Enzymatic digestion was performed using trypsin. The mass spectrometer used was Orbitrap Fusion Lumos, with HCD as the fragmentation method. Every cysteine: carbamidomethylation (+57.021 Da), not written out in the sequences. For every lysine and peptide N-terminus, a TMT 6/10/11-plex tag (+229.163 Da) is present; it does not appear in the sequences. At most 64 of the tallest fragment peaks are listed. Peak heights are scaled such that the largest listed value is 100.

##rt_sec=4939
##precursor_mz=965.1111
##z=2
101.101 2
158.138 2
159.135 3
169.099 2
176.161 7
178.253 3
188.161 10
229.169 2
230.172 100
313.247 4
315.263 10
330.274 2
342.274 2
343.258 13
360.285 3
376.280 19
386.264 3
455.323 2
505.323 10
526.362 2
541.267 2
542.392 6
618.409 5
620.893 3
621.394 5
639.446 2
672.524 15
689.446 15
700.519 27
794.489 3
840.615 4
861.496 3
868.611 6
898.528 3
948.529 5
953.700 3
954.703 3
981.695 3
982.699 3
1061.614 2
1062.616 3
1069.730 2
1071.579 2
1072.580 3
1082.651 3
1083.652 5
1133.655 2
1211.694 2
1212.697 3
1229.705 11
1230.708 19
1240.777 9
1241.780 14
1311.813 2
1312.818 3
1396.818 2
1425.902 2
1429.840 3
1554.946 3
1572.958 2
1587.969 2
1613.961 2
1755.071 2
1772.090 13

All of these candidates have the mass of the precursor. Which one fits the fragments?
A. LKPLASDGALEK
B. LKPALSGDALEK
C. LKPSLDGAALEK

B = LKPALSGDALEK. b and y ion matches: 13 for A, 15 for B and 10 for C.

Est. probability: 99%
Peak labels: y1 = 376.28, y2 = 505.32, y3 = 618.41, y4 = 689.45, y6 = 861.50, y7 = 948.53, y8 = 1061.61, y10 = 1229.71, b1 = 343.26, b2 = 700.52, b4 = 868.61, b5 = 981.70, b8 = 1240.78, b8++ = 620.89, b9 = 1311.81, y10-H2O = 1211.69, a1 = 315.26, a2 = 672.52, a4 = 840.62, a5 = 953.70, int(KPA) = 526.36, int(PALSGD) = 541.27, int(KPAL) = 639.45, intact tag = 230.17, a5 13C = 954.70, b5 13C = 982.70, y8 13C = 1062.62, y10-H2O 13C = 1212.70, b9 13C = 1312.82